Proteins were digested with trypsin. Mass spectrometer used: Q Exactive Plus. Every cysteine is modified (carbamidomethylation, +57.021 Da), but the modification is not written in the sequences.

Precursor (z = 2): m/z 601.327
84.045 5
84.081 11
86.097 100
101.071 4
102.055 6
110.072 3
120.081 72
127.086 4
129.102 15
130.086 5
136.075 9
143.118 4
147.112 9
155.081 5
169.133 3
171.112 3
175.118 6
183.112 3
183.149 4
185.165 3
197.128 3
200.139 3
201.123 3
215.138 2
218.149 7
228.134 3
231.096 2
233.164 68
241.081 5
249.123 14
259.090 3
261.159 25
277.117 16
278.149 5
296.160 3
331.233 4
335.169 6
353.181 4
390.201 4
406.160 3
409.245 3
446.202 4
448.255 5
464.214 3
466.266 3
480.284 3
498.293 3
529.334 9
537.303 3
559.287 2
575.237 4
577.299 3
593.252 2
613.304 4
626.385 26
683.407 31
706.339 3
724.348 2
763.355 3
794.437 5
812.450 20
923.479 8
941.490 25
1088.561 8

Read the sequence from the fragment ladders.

Precursor neutral mass is 1200.639 Da (m/z 601.327, charge state 2+).

y ladder, starting at 19.018 for water plus a proton, read from the C-terminus:
y1 147.112: +128.094 = K
y2 218.149: +71.037 = A
y3 331.233: +113.084 = L/I
y5 529.334: +198.101 = possibly P + T
y6 626.385: +97.051 = P
y7 683.407: +57.022 = G
y8 812.450: +129.043 = E
y9 941.490: +129.040 = E
y10 1088.561: +147.071 = F
Whole peptide (MH+) minus the last y ion: 113.09 = L/I

b ions, from the N-terminus, starting at a proton (1.007):
b2 261.159: +260.152 = possibly F + L/I
b3 390.201: +129.042 = E

Sequence with mass gaps: LFEEGP<198.101>LAK. L stands for leucine or isoleucine, which have the same mass.

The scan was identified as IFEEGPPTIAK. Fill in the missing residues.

Gap 198.101 -> PT (198.100)
The whole peptide comes to 1200.639 Da, against 1200.639 measured.

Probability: 0.99
Labelled peaks:
ion	m/z
imm(L/I)	86.097
imm(F)	120.081
a2+	233.164
y7+	683.407
y6+	626.385
y9+	941.490
b2+	261.159
y8+	812.450
int. FE	277.117
y1-H2O+	129.102
int. FE-CO	249.123
imm(K-NH3)	84.081
y5+	529.334
y1+	147.112
y9-H2O+	923.479
y10+	1088.561
y2+	218.149
imm(E)	102.055
imm(E-H2O)	84.045
int. GP	155.081
int. PPT-H2O	278.149
y8-H2O+	794.437
y1-NH3+	130.086
int. EE-H2O	241.081
y3+	331.233
int. GP-CO	127.086
b3+	390.201
int. GPPT	353.181
y2-NH3+	201.123
y2-H2O+	200.139
int. PPTI	409.245
int. EE	259.090
int. PPT	296.160
int. TI-H2O	197.128
int. PPTIA	480.284
int. FEE	406.160
int. EE-CO	231.096
int. TI	215.138